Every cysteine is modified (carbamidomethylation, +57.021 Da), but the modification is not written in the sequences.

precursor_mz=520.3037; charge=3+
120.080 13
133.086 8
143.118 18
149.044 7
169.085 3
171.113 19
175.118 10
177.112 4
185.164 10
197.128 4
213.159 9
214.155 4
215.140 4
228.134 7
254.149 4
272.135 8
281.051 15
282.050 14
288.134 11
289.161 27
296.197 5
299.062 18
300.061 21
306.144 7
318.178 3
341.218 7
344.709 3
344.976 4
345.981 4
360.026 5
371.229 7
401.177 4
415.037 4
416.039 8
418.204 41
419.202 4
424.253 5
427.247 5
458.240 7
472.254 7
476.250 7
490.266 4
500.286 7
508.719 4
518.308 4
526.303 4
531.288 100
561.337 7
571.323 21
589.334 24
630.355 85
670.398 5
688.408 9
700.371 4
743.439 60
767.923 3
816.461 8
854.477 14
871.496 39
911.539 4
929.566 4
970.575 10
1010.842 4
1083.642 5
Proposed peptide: VAFGTLVQLVLENR
How sure: 99%
PTMs: none | Molecular formula: C71H119N19O20 | Calculated mass: 1557.8879 Da | Precursor mass error: +0.9 ppm | Cleavages seen: 11 of 13 | Source protein: Glycerol dehydrogenase (HMP0721_1095, E6MGG2) | Residues: 275-288 | Residues the ladder does not order: V1-A2, G4-T5
Fragment assignments: 175.118 = y1 +R | 289.161 = y2 +N | 418.204 = y3 +E | 531.288 = y4 +L | 630.355 = y5 +V | 743.439 = y6 +L | 871.496 = y7 +Q | 970.575 = y8 +V | 1083.642 = y9 +L | 171.113 = b2 +VA | 318.178 = b3 +F | 476.250 = b5 +GT | 589.334 = b6 +L | 688.408 = b7 +V | 816.461 = b8 +Q | 272.135 = y2-NH3 | 401.177 = y3-NH3 | 854.477 = y7-NH3 | 427.247 = y7-H2O 2+ | 458.240 = b5-H2O | 571.323 = b6-H2O | 911.539 = b9-H2O | 143.118 = a2 | 561.337 = a6 | 185.164 = internal LV-CO | 197.128 = internal TL-H2O | 213.159 = internal LV | 215.140 = internal TL | 228.134 = internal VQ | 288.134 = internal FGT-H2O | 306.144 = internal FGT | 341.218 = internal LVQ | 371.229 = internal GTLV | 120.080 = F immonium

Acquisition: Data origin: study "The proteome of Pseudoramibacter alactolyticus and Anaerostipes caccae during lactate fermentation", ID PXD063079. Organisms in this study: Anaerostipes caccae and Pseudoramibacter alactolyticus. Conditions of this sample: material: cells; time: mid-exponential phase. Digestion protease: trypsin. Fragmentation by HCD; spectra measured on Q Exactive.